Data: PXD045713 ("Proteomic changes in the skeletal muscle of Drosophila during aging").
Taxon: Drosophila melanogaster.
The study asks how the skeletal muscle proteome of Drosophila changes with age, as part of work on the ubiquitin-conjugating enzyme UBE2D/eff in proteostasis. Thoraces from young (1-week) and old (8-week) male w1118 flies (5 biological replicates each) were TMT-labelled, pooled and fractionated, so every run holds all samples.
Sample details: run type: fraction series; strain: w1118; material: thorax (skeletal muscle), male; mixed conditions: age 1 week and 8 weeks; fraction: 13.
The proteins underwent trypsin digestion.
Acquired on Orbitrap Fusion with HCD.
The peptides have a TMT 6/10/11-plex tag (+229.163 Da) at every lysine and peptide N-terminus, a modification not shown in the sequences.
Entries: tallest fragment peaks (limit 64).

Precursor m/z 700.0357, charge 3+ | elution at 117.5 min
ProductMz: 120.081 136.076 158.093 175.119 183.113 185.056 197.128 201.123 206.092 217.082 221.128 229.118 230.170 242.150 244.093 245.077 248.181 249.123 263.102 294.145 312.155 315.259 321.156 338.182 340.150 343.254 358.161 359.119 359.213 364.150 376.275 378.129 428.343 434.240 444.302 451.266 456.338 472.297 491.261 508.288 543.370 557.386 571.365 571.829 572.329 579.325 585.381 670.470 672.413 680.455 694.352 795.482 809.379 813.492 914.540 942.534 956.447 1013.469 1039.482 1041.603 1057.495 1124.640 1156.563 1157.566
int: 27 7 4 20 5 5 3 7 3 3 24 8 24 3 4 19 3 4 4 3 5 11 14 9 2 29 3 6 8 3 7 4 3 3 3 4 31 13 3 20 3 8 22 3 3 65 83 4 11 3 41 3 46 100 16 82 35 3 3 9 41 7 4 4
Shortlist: {"IIEIDEVTFDDAGLYR": "high, 99%"}
Modified residues: only the fixed ones
Monoisotopic mass: 2097.0833 Da
Explained intensity: 89%
Cleavages seen: 14 of 15
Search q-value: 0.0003
Neutral mass: 2097.085 Da
Residues the ladder does not order: I4-D5
Fragment matches: 120.081 is imm. F; 136.076 is imm. Y; 158.093 is y1-17; 175.119 is y1; 183.113 is internal-VT-18; 201.123 is internal-VT; 217.082 is internal-DE-28; 221.128 is internal-TF-28; 229.118 is internal-ID; 230.170 is whole tag; 242.150 is internal-AGL; 244.093 is internal-DAG; 245.077 is internal-DE; 249.123 is internal-TF; 263.102 is internal-FD; 315.259 is a1; 321.156 is y2-17; 338.182 is y2; 340.150 is internal-EID-18; 343.254 is b1; 358.161 is internal-EID; 359.119 is internal-DDAG; 364.150 is internal-TFD; 378.129 is internal-FDD; 428.343 is a2; 434.240 is y3-17; 451.266 is y3; 456.338 is b2; 491.261 is y4-17; 508.288 is y4; 557.386 is a3; 579.325 is y5; 585.381 is b3; 680.455 is b4-18; 694.352 is y6; 795.482 is b5-18; 809.379 is y7; 813.492 is b5; 914.540 is a6; 942.534 is b6; 956.447 is y8; 1039.482 is y9-18; 1041.603 is b7; 1057.495 is y9; 1124.640 is b8-18; 1156.563 is y10; 1157.566 is y10+i